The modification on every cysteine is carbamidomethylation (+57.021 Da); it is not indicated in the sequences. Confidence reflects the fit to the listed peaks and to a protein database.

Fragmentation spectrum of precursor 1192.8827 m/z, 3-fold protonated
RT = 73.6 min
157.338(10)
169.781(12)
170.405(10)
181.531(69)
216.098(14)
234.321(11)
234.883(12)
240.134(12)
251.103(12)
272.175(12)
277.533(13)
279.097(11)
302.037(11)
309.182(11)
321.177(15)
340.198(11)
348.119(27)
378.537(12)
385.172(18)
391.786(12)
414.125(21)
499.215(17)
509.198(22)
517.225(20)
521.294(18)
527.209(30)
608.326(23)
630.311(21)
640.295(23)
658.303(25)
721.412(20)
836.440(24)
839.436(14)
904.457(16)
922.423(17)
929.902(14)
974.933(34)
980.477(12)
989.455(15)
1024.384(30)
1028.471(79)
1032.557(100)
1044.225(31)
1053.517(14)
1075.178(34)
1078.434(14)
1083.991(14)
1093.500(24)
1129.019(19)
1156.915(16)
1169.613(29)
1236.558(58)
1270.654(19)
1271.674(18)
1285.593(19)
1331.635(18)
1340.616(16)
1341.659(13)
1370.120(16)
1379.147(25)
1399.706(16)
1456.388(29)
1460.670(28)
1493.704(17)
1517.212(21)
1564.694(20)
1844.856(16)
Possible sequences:
1. N[Deamidated]GDGSLLYSVVNTAEPDADEEETHPVDLSSLSSK, 80%
2. NGDGSLLYSVVN[Deamidated]TAEPDADEEETHPVDLSSLSSK, 10%
Protein match: Bromodomain-containing protein 9 (BRD9, Q9H8M2); Residues: 329-362; Species: Homo sapiens; Observed mass: 3575.626 Da
Peak identities, taking the likeliest candidate: {"y_3": 321.177, "b_5-18": 414.125, "y_5": 521.294, "b_6-18": 527.209, "y_6": 608.326, "a_7": 630.311, "b_7-18": 640.295, "b_7": 658.303, "y_7": 721.412, "y_8": 836.440, "y_17(2+)": 922.423, "b_10-18": 989.455, "y_19(2+)": 1028.471, "y_10": 1032.557, "y_20-18(2+)": 1083.991, "y_11": 1169.613, "y_12": 1270.654, "y_24(2+)": 1285.593, "y_26-17(2+)": 1370.120, "y_13": 1399.706}

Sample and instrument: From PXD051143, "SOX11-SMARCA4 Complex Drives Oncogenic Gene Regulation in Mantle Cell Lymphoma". organism=Homo sapiens. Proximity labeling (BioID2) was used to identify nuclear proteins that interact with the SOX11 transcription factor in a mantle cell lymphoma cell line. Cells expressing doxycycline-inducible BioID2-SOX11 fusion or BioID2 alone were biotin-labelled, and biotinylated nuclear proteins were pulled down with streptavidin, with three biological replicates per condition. The sample: strain: JVM2; material: nuclear protein extract; genotype: BioID2-SOX11 fusion; treatment: doxycycline 0.1 ug/mL and biotin 50 uM; time: 24 h; extract: streptavidin pull-down of biotinylated proteins. Digestion of the proteins employed trypsin. The measurements used Orbitrap Fusion Lumos as the mass spectrometer and HCD for fragmentation.